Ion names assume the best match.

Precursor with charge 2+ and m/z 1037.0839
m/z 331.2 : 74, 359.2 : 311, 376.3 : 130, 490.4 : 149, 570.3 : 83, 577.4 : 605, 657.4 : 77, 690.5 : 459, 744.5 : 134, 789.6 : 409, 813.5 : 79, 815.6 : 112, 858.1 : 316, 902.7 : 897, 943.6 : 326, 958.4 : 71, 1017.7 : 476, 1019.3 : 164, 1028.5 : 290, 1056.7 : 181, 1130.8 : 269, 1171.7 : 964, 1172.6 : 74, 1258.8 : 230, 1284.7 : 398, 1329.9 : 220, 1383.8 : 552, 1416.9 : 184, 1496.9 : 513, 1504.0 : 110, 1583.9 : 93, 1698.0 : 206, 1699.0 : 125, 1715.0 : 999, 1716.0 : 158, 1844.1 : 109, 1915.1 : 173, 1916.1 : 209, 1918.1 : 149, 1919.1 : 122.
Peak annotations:
* 331.2 = a1
* 359.2 = b1
* 376.3 = y1
* 490.4 = y2
* 570.3 = b3
* 577.4 = y3
* 657.4 = b4
* 690.5 = y4
* 744.5 = b5
* 789.6 = y5
* 815.6 = b6
* 858.1 = y14(2+)
* 902.7 = y6
* 943.6 = b7
* 1017.7 = y7
* 1028.5 = prec-H2O(2+)
* 1056.7 = b8
* 1130.8 = y8
* 1171.7 = b9
* 1172.6 = b9+i
* 1258.8 = y9
* 1284.7 = b10
* 1329.9 = y10
* 1383.8 = b11
* 1416.9 = y11
* 1496.9 = b12
* 1504.0 = y12
* 1583.9 = b13
* 1698.0 = b14 or y14-NH3
* 1715.0 = y14
* 1716.0 = y14+i
Assignment: [TMT6plex]-EPNSSAQIDIVISNK[TMT6plex] 99%
Calculated mass: 2072.1519 Da
Precursor error: +0.6 ppm
Backbone bonds with an ion: 13 of 14
Source protein: Trifunctional purine biosynthetic protein adenosine-3 (GART, P22102)
Residues: 830-844
Neutral mass: 2072.153 Da
Stretches of unproven order: P2-N3

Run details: Biological source: Homo sapiens. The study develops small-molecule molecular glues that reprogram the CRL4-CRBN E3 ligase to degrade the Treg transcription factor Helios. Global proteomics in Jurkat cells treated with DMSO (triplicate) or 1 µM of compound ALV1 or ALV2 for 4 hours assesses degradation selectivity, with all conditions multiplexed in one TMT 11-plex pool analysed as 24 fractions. Conditions of this sample: run type: fraction series; strain: Jurkat; material: cells; health: T-cell acute lymphoblastic leukemia cell line; time: 4 hours; tmt channels: vehicle (DMSO) x3, ALV1 1 µM, ALV2 1 µM; fraction: 16. The digest was prepared with trypsin. Recorded with CID fragmentation (instrument: Orbitrap Fusion Lumos). Expect fragment mass errors of up to 0.5 m/z.